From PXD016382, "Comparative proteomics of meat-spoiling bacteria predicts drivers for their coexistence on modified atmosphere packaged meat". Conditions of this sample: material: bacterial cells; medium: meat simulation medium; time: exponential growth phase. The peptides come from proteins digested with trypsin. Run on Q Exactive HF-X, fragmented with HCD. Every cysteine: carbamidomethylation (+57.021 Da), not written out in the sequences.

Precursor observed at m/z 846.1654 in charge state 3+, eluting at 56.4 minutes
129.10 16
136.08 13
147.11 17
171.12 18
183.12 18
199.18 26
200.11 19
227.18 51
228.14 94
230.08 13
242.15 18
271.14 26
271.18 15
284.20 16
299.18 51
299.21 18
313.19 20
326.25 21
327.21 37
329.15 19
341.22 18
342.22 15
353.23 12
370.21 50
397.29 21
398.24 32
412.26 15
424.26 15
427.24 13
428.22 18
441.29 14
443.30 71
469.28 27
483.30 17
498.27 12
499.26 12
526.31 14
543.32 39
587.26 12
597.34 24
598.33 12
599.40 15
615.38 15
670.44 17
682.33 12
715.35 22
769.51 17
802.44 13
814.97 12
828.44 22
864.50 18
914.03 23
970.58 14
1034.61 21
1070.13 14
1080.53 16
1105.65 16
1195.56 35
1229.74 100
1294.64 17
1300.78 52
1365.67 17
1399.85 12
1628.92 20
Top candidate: GAVVAAGAIVVNDVAPYTVVAGVPAKK
Assignment confidence: secure, 99%
Modified residues: none; Molecular formula: C116H194N30O33; Calculated mass: 2535.4425 Da; Error: +12.6 ppm; Intensity explained: 64%; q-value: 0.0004; Protein: 2,3,4,5-tetrahydropyridine-2,6-dicarboxylate N-acetyltransferase (dapD, A0A2R8A1P9); Position in protein: 186-212; Organism: Carnobacterium divergens
Fragment annotation:
y1-H2O 129.10
imm. Y 136.08
y1 147.11
internal AV 171.12
internal AAG 200.11
b3 228.14
internal ND 230.08
internal VAA 242.15
internal AAGA 271.14
internal AIV 284.20
internal VAAG 299.18
a4 299.21
internal VVN 313.19
b4 327.21
internal VND 329.15
internal AVVA 341.22
b5 398.24
internal VVND 428.22
a6 441.29
y4 443.30
b6 469.28
b7 526.31
b8 597.34
y6 599.40
y12++ 615.38
y7 670.44
y16++ 814.97
y17++ 864.50
y18++ 914.03
y19++ 970.58
y21++ 1034.61
y22++ 1070.13
y23++ 1105.65
y12 1229.74
y13 1300.78
y14 1399.85
y16 1628.92